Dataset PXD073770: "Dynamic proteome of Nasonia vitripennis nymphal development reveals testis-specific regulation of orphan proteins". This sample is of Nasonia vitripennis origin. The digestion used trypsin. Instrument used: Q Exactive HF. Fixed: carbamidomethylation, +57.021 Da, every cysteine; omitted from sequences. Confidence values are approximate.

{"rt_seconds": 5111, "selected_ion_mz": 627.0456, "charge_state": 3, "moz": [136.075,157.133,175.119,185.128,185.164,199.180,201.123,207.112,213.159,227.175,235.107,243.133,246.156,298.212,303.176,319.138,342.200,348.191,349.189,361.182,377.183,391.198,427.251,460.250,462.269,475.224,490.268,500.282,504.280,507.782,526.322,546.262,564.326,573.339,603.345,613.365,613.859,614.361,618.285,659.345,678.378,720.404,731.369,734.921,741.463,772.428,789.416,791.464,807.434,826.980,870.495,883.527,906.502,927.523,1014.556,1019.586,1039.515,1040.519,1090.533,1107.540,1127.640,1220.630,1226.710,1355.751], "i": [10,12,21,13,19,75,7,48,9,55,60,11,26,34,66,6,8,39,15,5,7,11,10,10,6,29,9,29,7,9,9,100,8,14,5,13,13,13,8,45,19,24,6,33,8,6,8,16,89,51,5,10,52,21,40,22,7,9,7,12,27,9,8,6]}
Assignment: LLALLEVLSGEKLPVER (0.99)
PTMs: none | Molecular formula: C86H151N21O25 | Calculated mass: 1878.1190 Da | Error: -2.1 ppm
Marked peaks: a2 (199.180), b2 (227.175), y15++ (826.980), y9 (1014.556), b3 (298.212), y13++ (734.921), y4 (500.282), y10 (1127.640), y1 (175.119), y8 (927.523), y12++ (678.378), y14++ (791.464), y11++ 13C (614.361), y11++ (613.859), y5 (613.365), ALLE internal (427.251), y16++ (883.527), y9++ (507.782), y6 (741.463), LEV internal (342.200), y10++ (564.326), y11 (1226.710), y12 (1355.751), y7 (870.495)
Looks chimeric with: VGGYILGEFGNLIAGDQR, charge 3, m/z 626.99; its peaks: y2 (303.176), b4 (377.183), y4 (475.224), b5 (490.268), y5 (546.262), b6 (603.345), y6 (659.345), y7 (772.428), b8 (789.416), b11 (1107.540), b12 (1220.630)